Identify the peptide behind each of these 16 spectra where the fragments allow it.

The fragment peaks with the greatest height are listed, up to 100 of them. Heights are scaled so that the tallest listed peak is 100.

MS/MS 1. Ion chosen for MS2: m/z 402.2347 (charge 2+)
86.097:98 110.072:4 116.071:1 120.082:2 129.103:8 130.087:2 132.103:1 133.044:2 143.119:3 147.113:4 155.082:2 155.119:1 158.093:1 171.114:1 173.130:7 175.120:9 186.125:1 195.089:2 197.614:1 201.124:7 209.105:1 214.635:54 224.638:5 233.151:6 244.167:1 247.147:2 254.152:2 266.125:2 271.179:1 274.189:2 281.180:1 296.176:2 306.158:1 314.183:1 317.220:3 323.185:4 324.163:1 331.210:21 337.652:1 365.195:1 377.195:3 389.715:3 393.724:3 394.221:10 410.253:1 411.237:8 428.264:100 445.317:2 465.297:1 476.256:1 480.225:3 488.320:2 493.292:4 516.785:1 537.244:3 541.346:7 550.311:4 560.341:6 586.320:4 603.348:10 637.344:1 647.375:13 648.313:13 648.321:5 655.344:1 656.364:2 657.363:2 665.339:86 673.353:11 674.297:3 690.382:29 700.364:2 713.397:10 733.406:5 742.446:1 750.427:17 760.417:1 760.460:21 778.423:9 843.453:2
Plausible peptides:
1. LSDK[Carbamyl]GLK	75%
2. anything else	25%
Observed mass: 802.455 Da
Marked peaks: 147.113 (y1) | 317.220 (y3) | 488.320 (y4) | 603.348 (y5) | 690.382 (y6) | 201.124 (b2) | 657.363 (b6) | 129.103 (y1-H2O) | 130.087 (y1-NH3) | 586.320 (y5-NH3) | 673.353 (y6-NH3) | 173.130 (a2) | 393.724 (precursor-NH3²⁺) | 86.097 (immonium L/I)

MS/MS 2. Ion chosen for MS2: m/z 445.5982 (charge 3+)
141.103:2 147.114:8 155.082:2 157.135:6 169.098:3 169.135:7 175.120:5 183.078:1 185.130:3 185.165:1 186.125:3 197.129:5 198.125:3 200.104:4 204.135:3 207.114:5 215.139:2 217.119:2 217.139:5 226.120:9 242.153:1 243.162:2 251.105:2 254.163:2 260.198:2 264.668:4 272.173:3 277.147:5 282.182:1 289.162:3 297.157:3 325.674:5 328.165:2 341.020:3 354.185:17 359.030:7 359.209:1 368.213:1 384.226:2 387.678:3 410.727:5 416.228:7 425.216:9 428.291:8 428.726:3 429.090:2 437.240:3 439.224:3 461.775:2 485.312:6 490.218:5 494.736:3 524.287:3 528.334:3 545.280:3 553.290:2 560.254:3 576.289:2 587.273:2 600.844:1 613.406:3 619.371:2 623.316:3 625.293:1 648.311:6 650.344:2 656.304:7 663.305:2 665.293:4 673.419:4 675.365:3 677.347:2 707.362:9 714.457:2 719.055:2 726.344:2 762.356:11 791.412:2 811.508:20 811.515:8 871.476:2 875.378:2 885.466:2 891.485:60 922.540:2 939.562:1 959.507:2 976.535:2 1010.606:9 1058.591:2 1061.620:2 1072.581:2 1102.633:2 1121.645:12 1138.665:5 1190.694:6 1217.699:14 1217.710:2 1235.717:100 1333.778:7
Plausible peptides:
1. VPQAQPTK[Carbamidomethyl]PALK	65%
2. anything else	35%
Observed mass: 1333.773 Da
Marked peaks: 147.114 (y1) | 260.198 (y2) | 428.291 (y4) | 613.406 (y5) | 714.457 (y6) | 811.508 (y7) | 939.562 (y8) | 1010.606 (y9) | 1138.665 (y10) | 1235.717 (y11) | 197.129 (b2) | 524.287 (b5) | 922.540 (y8-NH3) | 461.775 (y8-NH3²⁺) | 1121.645 (y10-NH3) | 1217.699 (y11-H2O) | 169.135 (a2) | 282.182 (internal PAL) | 297.157 (internal PQA) | 328.165 (internal QAQ) | 384.226 (internal PTK[Carbamidomethyl]) | 425.216 (internal PQAQ) | 623.316 (internal PQAQPT)

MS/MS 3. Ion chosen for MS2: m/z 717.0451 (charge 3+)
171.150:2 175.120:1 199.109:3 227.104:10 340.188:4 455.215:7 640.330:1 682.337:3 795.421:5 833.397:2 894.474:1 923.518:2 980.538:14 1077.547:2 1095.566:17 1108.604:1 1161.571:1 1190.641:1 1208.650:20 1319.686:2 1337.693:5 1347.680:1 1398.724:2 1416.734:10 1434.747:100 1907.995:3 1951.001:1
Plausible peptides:
1. VVFEQTKVIADNVKDWSK[Carbamyl]	15%
2. [Carbamyl]-VVFEQTKVIADNVKDWSK	5%
3. VVFEQTKVIADNVK[Carbamyl]DWSK	5%
4. VVFEQTK[Carbamyl]VIADNVKDWSK	5%
5. anything else	70%
Observed mass: 2148.113 Da
Marked peaks, assuming the first: 1951.001 (y16) | 171.150 (a2)

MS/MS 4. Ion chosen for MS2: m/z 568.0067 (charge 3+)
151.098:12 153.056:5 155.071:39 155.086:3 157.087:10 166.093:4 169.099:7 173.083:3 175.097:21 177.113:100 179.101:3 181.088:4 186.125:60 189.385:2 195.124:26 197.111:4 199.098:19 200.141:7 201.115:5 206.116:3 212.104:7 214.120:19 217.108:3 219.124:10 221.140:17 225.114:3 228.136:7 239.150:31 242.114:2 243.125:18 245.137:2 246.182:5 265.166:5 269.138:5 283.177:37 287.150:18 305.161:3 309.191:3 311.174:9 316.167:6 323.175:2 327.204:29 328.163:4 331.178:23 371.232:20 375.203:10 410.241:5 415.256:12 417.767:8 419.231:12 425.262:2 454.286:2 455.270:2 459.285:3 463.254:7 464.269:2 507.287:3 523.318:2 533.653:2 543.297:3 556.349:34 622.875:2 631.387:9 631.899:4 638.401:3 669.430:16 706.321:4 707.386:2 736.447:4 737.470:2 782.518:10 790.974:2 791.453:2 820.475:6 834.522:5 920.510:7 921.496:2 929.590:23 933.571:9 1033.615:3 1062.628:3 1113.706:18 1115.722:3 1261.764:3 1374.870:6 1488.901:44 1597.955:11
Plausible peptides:
1. NVNIFK[Carbamidomethyl]FIIPNVVK	75%
2. anything else	25%
Observed mass: 1700.998 Da
Marked peaks: 246.182 (y2) | 459.285 (y4) | 556.349 (y5) | 669.430 (y6) | 782.518 (y7) | 929.590 (y8) | 1261.764 (y10) | 631.387 (y10²⁺) | 1374.870 (y11) | 1488.901 (y12) | 214.120 (b2) | 328.163 (b3) | 920.510 (b7) | 622.875 (y10-NH3²⁺) | 736.447 (y12-NH3²⁺) | 186.125 (a2) | 311.174 (internal PNV) | 327.204 (internal VNI) | 375.203 (internal NIF) | 410.241 (internal PNVV)

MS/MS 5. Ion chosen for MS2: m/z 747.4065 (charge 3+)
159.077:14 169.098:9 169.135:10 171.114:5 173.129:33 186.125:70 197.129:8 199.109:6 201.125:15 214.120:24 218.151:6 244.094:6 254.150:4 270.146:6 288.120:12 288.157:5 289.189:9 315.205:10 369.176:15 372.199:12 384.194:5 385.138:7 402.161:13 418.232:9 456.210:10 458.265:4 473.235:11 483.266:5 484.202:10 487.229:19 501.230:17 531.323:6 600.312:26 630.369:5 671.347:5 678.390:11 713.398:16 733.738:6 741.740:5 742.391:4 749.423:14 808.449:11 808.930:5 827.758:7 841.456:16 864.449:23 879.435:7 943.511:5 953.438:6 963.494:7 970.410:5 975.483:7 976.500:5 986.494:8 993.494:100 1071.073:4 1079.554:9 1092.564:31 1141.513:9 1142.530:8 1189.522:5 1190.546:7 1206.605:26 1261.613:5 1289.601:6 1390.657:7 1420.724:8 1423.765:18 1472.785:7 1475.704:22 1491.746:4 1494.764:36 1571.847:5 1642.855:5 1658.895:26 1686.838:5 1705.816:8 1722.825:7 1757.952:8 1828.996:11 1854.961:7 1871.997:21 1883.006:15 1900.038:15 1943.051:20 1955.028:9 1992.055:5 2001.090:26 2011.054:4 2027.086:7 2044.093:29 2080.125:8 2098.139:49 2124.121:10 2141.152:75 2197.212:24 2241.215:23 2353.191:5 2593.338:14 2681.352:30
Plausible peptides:
1. VPTANVSVVDLTC[Carbamidomethyl]RLEK[Carbamyl]PAK	75%
2. anything else	25%
Observed mass: 2239.198 Da
Marked peaks: 218.151 (y2) | 315.205 (y3) | 1472.785 (y12) | 1571.847 (y13) | 1658.895 (y14) | 1757.952 (y15) | 1871.997 (y16) | 1943.051 (y17) | 2044.093 (y18) | 2141.152 (y19) | 1071.073 (y19²⁺) | 197.129 (b2) | 963.494 (b17²⁺) | 201.125 (y2-NH3) | 1854.961 (y16-NH3) | 2027.086 (y18-NH3) | 2124.121 (y19-NH3) | 1494.764 (b14-H2O) | 169.135 (a2) | 741.740 (precursor-NH3³⁺) | 270.146 (internal PTA)

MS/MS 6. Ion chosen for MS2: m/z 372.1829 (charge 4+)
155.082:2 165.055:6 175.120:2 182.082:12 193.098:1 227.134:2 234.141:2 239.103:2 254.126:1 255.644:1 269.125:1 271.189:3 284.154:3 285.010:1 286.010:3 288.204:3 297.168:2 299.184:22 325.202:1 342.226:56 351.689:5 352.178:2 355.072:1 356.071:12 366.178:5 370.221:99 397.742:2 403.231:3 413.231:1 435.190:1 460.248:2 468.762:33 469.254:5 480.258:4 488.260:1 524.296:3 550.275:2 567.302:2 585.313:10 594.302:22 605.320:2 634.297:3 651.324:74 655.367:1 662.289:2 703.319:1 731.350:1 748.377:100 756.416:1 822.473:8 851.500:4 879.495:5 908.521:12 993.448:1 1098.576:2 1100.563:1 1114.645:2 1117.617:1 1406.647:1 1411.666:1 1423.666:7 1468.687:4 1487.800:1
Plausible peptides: not identified
Observed mass: 1484.702 Da

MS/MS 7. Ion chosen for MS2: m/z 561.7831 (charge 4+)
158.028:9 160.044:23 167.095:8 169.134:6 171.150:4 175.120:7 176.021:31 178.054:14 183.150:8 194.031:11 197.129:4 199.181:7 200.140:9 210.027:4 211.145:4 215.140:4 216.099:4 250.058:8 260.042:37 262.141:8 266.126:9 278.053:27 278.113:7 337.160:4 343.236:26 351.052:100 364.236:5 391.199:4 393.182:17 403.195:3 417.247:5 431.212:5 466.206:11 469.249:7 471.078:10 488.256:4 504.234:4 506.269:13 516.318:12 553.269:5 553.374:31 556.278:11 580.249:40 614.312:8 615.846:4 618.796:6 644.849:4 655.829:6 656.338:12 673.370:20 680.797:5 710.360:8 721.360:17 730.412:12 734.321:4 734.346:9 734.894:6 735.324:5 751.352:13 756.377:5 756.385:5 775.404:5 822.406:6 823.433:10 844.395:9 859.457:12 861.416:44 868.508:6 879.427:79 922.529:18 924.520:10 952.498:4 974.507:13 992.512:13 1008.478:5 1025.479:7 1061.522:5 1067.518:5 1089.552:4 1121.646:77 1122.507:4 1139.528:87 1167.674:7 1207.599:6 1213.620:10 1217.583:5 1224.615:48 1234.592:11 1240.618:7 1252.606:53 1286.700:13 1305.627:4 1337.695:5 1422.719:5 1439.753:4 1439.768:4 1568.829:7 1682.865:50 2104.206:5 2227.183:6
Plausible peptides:
1. [Carbamidomethyl]-HAAENPGKYNILGTNTIMDK	60%
2. H[Carbamidomethyl]AAENPGKYNILGTNTIMDK	10%
3. anything else	30%
Observed mass: 2243.103 Da
Marked peaks, assuming the first: 262.141 (y2) | 393.182 (y3) | 506.269 (y4) | 721.360 (y6) | 822.406 (y7) | 879.427 (y8) | 992.512 (y9) | 266.126 (b2) | 337.160 (b3) | 466.206 (b4) | 580.249 (b5) | 734.321 (b7) | 1025.479 (b9) | 1139.528 (b10) | 1252.606 (b11) | 1422.719 (b13) | 488.256 (y4-H2O) | 403.195 (y7-NH3²⁺) | 861.416 (y8-H2O) | 431.212 (y8-H2O²⁺) | 974.507 (y9-H2O) | 775.404 (y14-H2O²⁺) | 1122.507 (b10-NH3) | 1234.592 (b11-H2O) | 167.095 (a1) | 1224.615 (a11) | 391.199 (internal YNI) | 673.370 (internal PGKYNI)

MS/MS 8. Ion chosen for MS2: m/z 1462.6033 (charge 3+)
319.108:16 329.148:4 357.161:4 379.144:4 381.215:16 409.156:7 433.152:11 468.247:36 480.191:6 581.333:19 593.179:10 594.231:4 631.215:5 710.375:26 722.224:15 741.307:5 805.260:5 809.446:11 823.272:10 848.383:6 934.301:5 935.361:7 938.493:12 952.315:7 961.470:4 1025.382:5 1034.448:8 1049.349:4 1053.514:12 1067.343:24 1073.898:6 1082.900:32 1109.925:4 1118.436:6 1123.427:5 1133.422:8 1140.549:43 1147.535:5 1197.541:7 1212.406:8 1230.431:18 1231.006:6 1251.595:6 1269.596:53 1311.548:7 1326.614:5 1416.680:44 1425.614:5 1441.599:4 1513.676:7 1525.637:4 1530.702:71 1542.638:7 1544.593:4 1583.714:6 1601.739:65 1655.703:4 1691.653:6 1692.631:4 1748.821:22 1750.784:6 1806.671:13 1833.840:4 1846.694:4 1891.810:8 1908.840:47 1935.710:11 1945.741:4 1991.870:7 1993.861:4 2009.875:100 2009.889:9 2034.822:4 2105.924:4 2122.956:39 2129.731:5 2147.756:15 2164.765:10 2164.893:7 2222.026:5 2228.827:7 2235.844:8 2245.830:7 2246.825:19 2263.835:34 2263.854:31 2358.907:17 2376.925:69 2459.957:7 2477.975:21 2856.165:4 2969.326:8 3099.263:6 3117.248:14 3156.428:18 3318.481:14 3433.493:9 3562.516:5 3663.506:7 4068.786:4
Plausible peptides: not identified
Observed mass: 4384.788 Da

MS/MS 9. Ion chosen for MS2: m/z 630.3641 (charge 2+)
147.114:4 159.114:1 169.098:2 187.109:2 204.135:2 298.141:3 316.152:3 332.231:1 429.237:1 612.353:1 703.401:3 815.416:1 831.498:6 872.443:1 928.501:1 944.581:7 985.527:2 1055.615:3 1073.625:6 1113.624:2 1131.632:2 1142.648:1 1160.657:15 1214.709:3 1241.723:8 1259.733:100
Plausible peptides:
1. VSELKEELK[Carbamidomethyl]K	70%
2. anything else	30%
Observed mass: 1258.714 Da
Marked peaks: 147.114 (y1) | 332.231 (y2) | 703.401 (y5) | 831.498 (y6) | 944.581 (y7) | 1073.625 (y8) | 1160.657 (y9) | 187.109 (b2) | 316.152 (b3) | 429.237 (b4) | 815.416 (b7) | 928.501 (b8) | 1113.624 (b9) | 1055.615 (y8-H2O) | 1142.648 (y9-H2O) | 169.098 (b2-H2O) | 298.141 (b3-H2O) | 159.114 (a2) | 1259.733 (precursor)

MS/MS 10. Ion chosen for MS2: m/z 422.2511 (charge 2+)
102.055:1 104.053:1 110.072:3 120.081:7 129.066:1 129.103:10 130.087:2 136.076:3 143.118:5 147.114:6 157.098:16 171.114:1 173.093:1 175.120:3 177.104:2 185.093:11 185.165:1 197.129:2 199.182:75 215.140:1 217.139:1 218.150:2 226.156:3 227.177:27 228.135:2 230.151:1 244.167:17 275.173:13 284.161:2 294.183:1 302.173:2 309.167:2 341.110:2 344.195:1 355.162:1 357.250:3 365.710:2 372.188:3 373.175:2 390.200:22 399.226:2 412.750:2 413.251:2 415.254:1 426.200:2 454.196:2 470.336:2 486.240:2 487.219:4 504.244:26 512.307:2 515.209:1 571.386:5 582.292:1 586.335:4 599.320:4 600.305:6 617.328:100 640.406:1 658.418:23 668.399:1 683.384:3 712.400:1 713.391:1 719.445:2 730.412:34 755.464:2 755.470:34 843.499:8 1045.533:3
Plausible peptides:
1. LLLNN[Deamidated]GAK	99%
Monoisotopic mass: 842.4862 Da
Taxon: Homo sapiens
Observed mass: 842.488 Da
Residues the ladder does not order: none
Marked peaks: 147.114 (y1) | 218.150 (y2) | 275.173 (y3) | 390.200 (y4) | 504.244 (y5) | 617.328 (y6) | 309.167 (y6²⁺) | 730.412 (y7) | 365.710 (y7²⁺) | 227.177 (b2) | 129.103 (y1-H2O) | 130.087 (y1-NH3) | 372.188 (y4-H2O) | 373.175 (y4-NH3) | 487.219 (y5-NH3) | 600.305 (y6-NH3) | 713.391 (y7-NH3) | 199.182 (a2) | 413.251 (precursor-H2O²⁺) | 843.499 (precursor) | 129.066 (internal GA) | 228.135 (internal LN)

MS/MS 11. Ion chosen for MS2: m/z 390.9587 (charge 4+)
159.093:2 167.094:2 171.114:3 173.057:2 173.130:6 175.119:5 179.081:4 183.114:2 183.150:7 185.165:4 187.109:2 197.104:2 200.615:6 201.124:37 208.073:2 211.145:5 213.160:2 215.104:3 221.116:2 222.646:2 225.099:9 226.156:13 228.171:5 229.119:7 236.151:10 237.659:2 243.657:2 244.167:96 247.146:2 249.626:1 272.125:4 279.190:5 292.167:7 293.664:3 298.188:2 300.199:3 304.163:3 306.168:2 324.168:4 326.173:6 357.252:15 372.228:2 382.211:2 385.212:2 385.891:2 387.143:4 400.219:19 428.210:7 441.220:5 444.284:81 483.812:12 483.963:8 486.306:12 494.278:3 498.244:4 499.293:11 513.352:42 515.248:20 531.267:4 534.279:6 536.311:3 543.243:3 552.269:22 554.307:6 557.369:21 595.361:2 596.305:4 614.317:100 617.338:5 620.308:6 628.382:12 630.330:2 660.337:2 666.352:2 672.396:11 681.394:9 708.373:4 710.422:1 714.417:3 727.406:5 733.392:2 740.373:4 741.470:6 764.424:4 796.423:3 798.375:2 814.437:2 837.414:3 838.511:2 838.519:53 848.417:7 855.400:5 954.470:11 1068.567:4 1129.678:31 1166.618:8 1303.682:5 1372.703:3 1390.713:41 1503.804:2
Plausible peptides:
1. GISHVIVDE[Carbamidomethyl]IHER	25%
2. GISHVIVDEIH[Carbamidomethyl]ER	15%
3. anything else	60%
Observed mass: 1559.806 Da
Marked peaks, assuming the first: 175.119 (y1) | 304.163 (y2) | 441.220 (y3) | 221.116 (y3²⁺) | 554.307 (y4) | 740.373 (y5) | 855.400 (y6) | 954.470 (y7) | 534.279 (y8²⁺) | 1166.618 (y9) | 1303.682 (y10) | 1390.713 (y11) | 1503.804 (y12) | 171.114 (b2) | 494.278 (b5) | 1372.703 (y11-H2O)

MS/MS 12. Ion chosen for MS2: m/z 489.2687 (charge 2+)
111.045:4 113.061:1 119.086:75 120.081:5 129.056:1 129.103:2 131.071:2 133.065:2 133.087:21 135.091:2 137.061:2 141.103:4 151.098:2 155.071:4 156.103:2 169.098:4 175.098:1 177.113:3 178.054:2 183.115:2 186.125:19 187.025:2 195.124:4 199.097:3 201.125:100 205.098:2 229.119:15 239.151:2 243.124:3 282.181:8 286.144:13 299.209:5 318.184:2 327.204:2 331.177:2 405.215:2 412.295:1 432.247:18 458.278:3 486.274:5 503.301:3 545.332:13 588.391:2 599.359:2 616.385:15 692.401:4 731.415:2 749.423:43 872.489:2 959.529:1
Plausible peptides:
1. DIGFIK[Carbamidomethyl]LD	55%
2. DIGFIKLD[Carbamidomethyl]	15%
3. anything else	30%
Observed mass: 976.523 Da
Marked peaks, assuming the first: 432.247 (y3) | 545.332 (y4) | 692.401 (y5) | 749.423 (y6) | 229.119 (b2) | 286.144 (b3) | 731.415 (b6) | 201.125 (a2) | 205.098 (internal GF) | 299.209 (internal IK[Carbamidomethyl]) | 318.184 (internal IGF) | 412.295 (internal IK[Carbamidomethyl]L) | 503.301 (internal GFIK[Carbamidomethyl]) | 120.081 (immonium F)

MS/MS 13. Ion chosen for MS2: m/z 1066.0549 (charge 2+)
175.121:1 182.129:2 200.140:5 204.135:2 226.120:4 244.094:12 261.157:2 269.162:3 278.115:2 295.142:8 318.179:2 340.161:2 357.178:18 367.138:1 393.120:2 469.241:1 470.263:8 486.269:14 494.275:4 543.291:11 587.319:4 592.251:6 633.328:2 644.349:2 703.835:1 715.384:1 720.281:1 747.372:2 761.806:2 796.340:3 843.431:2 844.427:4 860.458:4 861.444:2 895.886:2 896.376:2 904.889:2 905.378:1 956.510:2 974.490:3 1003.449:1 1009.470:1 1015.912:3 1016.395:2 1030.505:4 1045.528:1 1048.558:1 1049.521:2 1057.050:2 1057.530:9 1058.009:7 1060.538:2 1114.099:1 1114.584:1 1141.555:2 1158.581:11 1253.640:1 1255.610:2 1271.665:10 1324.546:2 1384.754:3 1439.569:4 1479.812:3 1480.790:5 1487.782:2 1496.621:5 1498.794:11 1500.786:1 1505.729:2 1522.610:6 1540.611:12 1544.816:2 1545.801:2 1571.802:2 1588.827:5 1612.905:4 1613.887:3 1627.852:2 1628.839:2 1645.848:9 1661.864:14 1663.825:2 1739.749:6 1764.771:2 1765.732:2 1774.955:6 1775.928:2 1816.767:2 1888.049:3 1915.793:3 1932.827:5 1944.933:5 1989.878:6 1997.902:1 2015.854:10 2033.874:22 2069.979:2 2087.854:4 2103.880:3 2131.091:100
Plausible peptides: no reliable match
Observed mass: 2130.095 Da

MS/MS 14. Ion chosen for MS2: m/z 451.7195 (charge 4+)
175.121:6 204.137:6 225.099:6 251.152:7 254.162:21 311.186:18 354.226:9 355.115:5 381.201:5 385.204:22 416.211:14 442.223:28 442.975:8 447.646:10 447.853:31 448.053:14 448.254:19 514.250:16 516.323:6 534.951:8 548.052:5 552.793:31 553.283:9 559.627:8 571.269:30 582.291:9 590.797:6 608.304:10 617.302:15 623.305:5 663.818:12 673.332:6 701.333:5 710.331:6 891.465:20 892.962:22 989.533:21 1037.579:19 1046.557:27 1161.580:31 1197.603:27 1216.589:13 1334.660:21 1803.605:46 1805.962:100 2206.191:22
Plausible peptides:
1. RPMEEDGEEKSPSK[Carbamidomethyl]K	30%
2. RPMEEDGEEKSPSKK[Carbamidomethyl]	25%
3. [Carbamidomethyl]-RPMEEDGEEKSPSKK	5%
4. anything else	40%
Observed mass: 1802.849 Da
Marked peaks, assuming the first: 516.323 (y4) | 989.533 (y8) | 1046.557 (y9) | 1161.580 (y10) | 710.331 (y12²⁺) | 254.162 (b2) | 385.204 (b3) | 514.250 (b4) | 701.333 (y12-H2O²⁺)

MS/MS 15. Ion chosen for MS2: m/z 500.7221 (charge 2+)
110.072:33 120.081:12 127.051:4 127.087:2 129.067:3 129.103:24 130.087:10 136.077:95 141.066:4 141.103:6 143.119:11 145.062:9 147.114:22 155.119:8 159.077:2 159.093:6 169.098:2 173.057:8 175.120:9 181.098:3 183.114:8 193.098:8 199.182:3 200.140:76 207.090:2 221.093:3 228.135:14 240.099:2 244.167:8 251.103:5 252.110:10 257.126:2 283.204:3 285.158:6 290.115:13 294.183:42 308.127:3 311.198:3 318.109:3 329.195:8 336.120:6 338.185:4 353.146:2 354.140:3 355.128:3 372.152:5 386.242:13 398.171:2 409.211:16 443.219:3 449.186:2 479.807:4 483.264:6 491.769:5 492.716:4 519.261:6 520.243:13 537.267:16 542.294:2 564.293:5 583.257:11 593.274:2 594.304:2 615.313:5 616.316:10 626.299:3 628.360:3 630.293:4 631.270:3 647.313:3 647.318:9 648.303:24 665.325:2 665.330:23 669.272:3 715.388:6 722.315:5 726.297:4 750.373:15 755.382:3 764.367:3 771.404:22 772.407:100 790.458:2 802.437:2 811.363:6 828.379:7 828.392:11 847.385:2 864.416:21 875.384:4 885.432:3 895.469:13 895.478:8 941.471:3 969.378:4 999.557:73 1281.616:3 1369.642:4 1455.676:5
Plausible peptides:
1. DGYQQN[Deamidated]FK	99%
Monoisotopic mass: 999.4298 Da
Taxon: Homo sapiens
Observed mass: 999.430 Da
Residues the ladder does not order: D1-G2
Marked peaks: 147.114 (y1) | 294.183 (y2) | 409.211 (y3) | 537.267 (y4) | 665.325 (y5) | 828.392 (y6) | 173.057 (b2) | 336.120 (b3) | 129.103 (y1-H2O) | 130.087 (y1-NH3) | 519.261 (y4-H2O) | 520.243 (y4-NH3) | 648.303 (y5-NH3) | 811.363 (y6-NH3) | 318.109 (b3-H2O) | 145.062 (a2) | 308.127 (a3) | 372.152 (internal QQN[Deamidated]) | 120.081 (immonium F) | 136.077 (immonium Y)

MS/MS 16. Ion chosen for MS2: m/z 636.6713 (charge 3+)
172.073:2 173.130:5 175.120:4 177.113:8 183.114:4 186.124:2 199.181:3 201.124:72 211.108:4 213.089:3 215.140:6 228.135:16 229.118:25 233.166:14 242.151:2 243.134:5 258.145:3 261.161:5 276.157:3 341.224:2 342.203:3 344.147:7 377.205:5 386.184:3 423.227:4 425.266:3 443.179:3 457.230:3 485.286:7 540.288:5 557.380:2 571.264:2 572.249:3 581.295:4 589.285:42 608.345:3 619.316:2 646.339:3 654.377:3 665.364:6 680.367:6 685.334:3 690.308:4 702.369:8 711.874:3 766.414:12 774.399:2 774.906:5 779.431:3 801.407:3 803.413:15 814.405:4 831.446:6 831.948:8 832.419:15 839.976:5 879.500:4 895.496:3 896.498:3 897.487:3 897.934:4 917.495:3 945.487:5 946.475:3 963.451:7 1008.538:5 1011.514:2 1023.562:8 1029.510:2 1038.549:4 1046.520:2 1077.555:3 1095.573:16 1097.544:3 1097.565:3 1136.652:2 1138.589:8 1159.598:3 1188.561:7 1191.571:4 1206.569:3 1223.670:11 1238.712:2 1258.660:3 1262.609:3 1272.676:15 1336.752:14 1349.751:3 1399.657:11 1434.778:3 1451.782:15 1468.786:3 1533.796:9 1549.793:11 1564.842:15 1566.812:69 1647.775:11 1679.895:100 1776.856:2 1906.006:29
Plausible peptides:
1. DLLDDLKSELTGK[Carbamidomethyl]FEK	90%
Monoisotopic mass: 1906.9888 Da
Taxon: Homo sapiens
Observed mass: 1906.992 Da
Residues the ladder does not order: D1-L2, E15-K16
Marked peaks: 276.157 (y2) | 423.227 (y3) | 608.345 (y4) | 665.364 (y5) | 766.414 (y6) | 879.500 (y7) | 1008.538 (y8) | 1095.573 (y9) | 1223.670 (y10) | 1336.752 (y11) | 1451.782 (y12) | 1566.812 (y13) | 1679.895 (y14) | 229.118 (b2) | 342.203 (b3) | 457.230 (b4) | 572.249 (b5) | 685.334 (b6) | 1029.510 (b9) | 258.145 (y2-H2O) | 1077.555 (y9-H2O) | 1549.793 (y13-NH3) | 774.906 (y13-H2O²⁺) | 831.446 (y14-H2O²⁺) | 831.948 (y14-NH3²⁺) | 211.108 (b2-H2O) | 1011.514 (b9-H2O) | 201.124 (a2) | 215.140 (internal LT) | 243.134 (internal EL) | 344.147 (internal LDD)

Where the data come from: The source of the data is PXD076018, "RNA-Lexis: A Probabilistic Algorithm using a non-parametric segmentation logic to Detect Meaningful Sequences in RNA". organism=Homo sapiens. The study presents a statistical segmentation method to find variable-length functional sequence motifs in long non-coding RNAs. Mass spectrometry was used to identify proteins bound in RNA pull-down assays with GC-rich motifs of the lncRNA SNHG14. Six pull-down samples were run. The enzyme used for digestion was trypsin. Which instrument? Orbitrap Exploris 480. Multiply charged fragments may be listed at their singly charged m/z, since the data were charge-deconvoluted.